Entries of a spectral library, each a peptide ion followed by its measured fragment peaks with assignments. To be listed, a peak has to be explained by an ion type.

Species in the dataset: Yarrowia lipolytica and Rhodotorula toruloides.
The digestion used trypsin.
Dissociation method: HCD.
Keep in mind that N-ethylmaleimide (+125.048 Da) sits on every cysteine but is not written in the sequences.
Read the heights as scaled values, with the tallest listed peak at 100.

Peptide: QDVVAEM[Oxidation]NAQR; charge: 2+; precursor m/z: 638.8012
629.796   100 precursor-H2O++, 835.372   79 y(7), 934.440   56 y(8)
343.161   34 b(3), 764.336   33 y(6), 244.092   31 b(2)
771.373   20 y(7)-CH4SO, 606.802   18 precursor-CH4SO++, 1033.506   17 y(9)
635.289   12 y(5), 425.202   11 b(4)-NH3, 326.135   10 b(3)-NH3
226.082   9 b(2)-H2O, 424.220   9 b(4)-H2O, 700.337   9 y(6)-CH4SO
467.721   7 y(8)++, 325.149   7 b(3)-H2O, 442.230   7 b(4)
175.119   6 y(1)
Posterior probability: 99%

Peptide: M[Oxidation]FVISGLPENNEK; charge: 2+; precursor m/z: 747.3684
394.179   100 b(3), 987.473   81 y(9), 1100.556   79 y(10)
730.336   73 y(6), 295.110   42 b(2), 843.427   30 y(7)
267.115   28 a(2), 1199.625   26 y(11), 900.437   24 y(8)
713.313   13 y(6)-NH3, 330.179   10 b(3)-CH4SO, 990.489   9 b(9)
1083.521   7 y(10)-NH3
Posterior probability: 99%

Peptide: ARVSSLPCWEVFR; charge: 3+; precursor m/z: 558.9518
614.361   100 b(6), 531.247   97 y(7)++, 736.377   55 y(5)
964.432   48 y(6), 1061.484   46 y(7), 586.367   36 a(6)
550.298   32 y(4), 501.278   32 b(5), 939.469   21 b(8)
298.121   18 PC-CO internal, 421.255   16 y(3), 159.091   14 immonium W
326.117   13 PC internal, 483.267   9 b(5)-H2O, 322.187   7 y(2)
175.118   6 y(1), 360.179   5 y(5)-NH3++, 596.351   5 b(6)-H2O
356.211   5 b(7)++, 911.473   4 a(8), 1125.539   4 b(9)
473.283   4 a(5), 512.195   3 PCW internal, 368.692   3 y(5)++
641.238   3 PCWE internal, 482.721   2 y(6)++, 532.288   2 y(4)-H2O
120.080   2 immonium F, 1254.586   2 b(10), 305.161   2 y(2)-NH3
316.129   2 WE internal, 522.239   1 y(7)-H2O++
Posterior probability: 99%